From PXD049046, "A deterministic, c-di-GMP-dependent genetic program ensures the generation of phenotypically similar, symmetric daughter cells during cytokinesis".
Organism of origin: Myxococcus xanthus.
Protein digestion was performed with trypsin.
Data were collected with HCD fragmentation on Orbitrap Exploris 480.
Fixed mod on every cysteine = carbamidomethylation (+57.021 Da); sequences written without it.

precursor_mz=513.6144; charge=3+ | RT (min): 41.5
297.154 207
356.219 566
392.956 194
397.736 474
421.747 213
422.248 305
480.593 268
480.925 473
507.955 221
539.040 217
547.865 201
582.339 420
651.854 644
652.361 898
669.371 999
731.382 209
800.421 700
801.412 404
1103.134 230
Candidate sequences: {"HGVKLGFMSFFIR": "90%"}
Calculated monoisotopic mass: 1537.8228 Da; Error: -0.9 ppm; Bond coverage: 4 of 12; Measured neutral mass: 1537.821 Da; Order taken from the database: H1-K4, L5-F7, F10-R13
Fragment assignments:
422.248: b4
582.339: y4
669.371: y5
800.421: y6